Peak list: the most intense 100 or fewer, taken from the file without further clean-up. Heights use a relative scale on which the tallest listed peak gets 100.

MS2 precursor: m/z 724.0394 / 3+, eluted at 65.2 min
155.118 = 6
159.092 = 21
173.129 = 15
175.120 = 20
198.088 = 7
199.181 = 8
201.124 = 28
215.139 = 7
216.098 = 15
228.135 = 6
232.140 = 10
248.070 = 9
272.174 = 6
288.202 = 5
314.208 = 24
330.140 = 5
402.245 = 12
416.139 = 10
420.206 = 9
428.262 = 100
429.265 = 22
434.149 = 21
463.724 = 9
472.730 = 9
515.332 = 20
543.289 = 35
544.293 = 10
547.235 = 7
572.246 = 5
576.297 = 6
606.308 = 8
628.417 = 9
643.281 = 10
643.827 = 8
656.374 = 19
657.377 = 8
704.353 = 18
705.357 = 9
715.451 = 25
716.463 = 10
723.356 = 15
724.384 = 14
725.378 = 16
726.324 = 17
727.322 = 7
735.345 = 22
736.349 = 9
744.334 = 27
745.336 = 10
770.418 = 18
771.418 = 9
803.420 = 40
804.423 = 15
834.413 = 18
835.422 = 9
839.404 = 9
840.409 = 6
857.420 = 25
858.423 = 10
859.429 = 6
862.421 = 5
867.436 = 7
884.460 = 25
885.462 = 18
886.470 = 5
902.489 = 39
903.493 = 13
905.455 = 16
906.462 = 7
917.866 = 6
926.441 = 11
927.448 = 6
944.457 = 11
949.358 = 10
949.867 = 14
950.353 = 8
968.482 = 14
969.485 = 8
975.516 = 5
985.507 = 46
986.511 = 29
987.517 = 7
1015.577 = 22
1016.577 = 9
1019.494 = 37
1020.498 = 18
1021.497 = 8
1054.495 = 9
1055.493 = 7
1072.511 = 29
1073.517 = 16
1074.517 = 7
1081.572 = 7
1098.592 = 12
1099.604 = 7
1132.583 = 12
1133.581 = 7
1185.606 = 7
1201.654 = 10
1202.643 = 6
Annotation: y1 (175.120), y2 (232.140), y4 (428.262), y5 (543.289), y6 (656.374), y7 (770.418), y8 (884.460), y9 (985.507), y10 (1098.592), b1 (155.118), b5 (572.246), b6 (643.281), b7 (744.334), b8 (857.420), b9 (944.457), b9²⁺ (472.730), b10 (1072.511), b11 (1185.606), b12²⁺ (643.827), y8-NH3 (867.436), y9-NH3 (968.482), y10-NH3 (1081.572), b7-H2O (726.324), b8-H2O (839.404), b8-H2O²⁺ (420.206), b9-H2O (926.441), b9-H2O²⁺ (463.724), b10-H2O (1054.495), int(LS-CO) (173.129), int(SQ-H2O) (198.088), int(LS) (201.124), int(TL) (215.139), int(SQ) (216.098), int(NI) (228.135), int(TNN) (330.140), y4+i (429.265), y5+i (544.293), y6+i (657.377), b7-H2O+i (727.322), b7+i (745.336), y7+i (771.418), b8-H2O+i (840.409), b8+i (858.423), b8+2i (859.429), y8+i (885.462), y8+2i (886.470), b9-H2O+i (927.448), y9-NH3+i (969.485), y9+i (986.511), y9+2i (987.517), b10-H2O+i (1055.493), b10+i (1073.517), b10+2i (1074.517), y10+i (1099.604)
Assignment: (+26)-KAC(cam)ADATLSQITNNIDPVGR - 70%
Precursor neutral mass: 2169.096 Da

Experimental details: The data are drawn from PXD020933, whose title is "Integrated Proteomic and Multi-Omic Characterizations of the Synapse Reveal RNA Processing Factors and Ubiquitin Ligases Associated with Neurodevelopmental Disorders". Species listed for the study: Homo sapiens and Mus musculus. Proteins were subjected to digestion with trypsin. The instrument was Q Exactive, and the fragmentation method was HCD.